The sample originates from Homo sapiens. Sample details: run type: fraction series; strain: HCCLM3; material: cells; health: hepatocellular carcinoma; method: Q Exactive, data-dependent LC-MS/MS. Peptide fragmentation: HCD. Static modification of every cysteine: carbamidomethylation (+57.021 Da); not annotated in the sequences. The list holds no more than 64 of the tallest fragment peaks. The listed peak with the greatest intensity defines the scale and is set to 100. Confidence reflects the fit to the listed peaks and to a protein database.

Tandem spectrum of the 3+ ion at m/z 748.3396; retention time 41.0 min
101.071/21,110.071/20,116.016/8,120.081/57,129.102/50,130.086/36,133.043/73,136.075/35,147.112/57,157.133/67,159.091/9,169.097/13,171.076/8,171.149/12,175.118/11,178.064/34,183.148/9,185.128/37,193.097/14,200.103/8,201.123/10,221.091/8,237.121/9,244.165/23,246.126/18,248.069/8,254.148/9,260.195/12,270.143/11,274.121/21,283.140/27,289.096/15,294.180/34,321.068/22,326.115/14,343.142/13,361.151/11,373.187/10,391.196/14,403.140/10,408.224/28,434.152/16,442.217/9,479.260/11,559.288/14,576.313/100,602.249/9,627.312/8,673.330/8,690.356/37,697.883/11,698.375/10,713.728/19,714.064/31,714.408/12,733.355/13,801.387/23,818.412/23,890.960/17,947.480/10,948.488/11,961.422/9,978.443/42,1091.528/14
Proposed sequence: ALSTSCLVCCLCQNPANFK
How sure: 99%
Theoretical neutral mass: 2242.0003 Da; Error: -1.5 ppm; Intensity explained: 73%; Protein: Retinoic acid-induced protein 1 (RAI1, Q7Z5J4); Location: 1679-1697; Species: Homo sapiens; Observed mass: 2241.997 Da; Residues the ladder does not order: A1-L2, S3-L7, V8-C10
Assignments:
101.071/21 "imm(Q)",110.071/20 "unknown",116.016/8 "unknown",120.081/57 "imm(F)",129.102/50 "y1-H2O+",130.086/36 "y1-NH3+",133.043/73 "imm(C(cam))",136.075/35 "unknown",147.112/57 "y1+",157.133/67 "a2+",159.091/9 "unknown",169.097/13 "internal-PA",171.076/8 "unknown",171.149/12 "unknown",175.118/11 "unknown",178.064/34 "unknown",183.148/9 "unknown",185.128/37 "b2+",193.097/14 "unknown",200.103/8 "unknown",201.123/10 "internal-LS",221.091/8 "unknown",237.121/9 "unknown",244.165/23 "a3+",246.126/18 "internal-CL-CO",248.069/8 "internal-SC",254.148/9 "b3-H2O+",260.195/12 "unknown",270.143/11 "unknown",274.121/21 "internal-CL",283.140/27 "internal-NPA",289.096/15 "internal-CQ",294.180/34 "y2+",321.068/22 "internal-CC",326.115/14 "unknown",343.142/13 "internal-SCL-H2O",361.151/11 "internal-SCL",373.187/10 "internal-CLV",391.196/14 "y3-NH3+",403.140/10 "internal-CQN",408.224/28 "y3+",434.152/16 "internal-CCL",442.217/9 "unknown",479.260/11 "y4+",559.288/14 "y5-NH3+",576.313/100 "y5+",602.249/9 "unknown",627.312/8 "unknown",673.330/8 "y6-NH3+",690.356/37 "y6+",697.883/11 "unknown",698.375/10 "unknown",713.728/19 "unknown",714.064/31 "unknown",714.408/12 "unknown",733.355/13 "b7+",801.387/23 "y7-NH3+",818.412/23 "y7+",890.960/17 "unknown",947.480/10 "unknown",948.488/11 "unknown",961.422/9 "y8-NH3+",978.443/42 "y8+",1091.528/14 "y9+"